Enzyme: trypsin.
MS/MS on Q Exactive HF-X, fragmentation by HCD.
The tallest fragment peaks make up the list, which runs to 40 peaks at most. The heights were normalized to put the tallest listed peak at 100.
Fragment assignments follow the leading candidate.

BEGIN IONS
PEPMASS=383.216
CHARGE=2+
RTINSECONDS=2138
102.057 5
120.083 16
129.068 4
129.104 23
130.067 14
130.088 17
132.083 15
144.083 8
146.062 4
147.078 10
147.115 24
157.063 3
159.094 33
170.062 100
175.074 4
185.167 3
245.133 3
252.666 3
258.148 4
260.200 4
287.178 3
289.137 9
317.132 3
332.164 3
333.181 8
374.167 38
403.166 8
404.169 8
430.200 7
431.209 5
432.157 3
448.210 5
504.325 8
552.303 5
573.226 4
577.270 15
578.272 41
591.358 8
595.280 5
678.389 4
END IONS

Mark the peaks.
y1 (147.115) | y2 (260.200) | y4 (504.325) | y4^2+ (252.666) | y5 (591.358) | y6 (678.389) | b2 (175.074) | y1-18 (129.104) | y1-17 (130.088) | y5-18^2+ (287.178) | b2-18 (157.063) | a2 (147.078) | int(SPF) (332.164) | imm F (120.083)

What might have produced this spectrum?
SSSPFLK
Chance of being right: 99%

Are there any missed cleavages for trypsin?
Zero missed sites.

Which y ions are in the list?
y1, y2, y4, y5 and y6.

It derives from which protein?
Aldo/keto reductase (KII88_02870, A0AB35FXR3, Leuconostoc gelidum), residues 245 to 251 (shared; other genes: 3).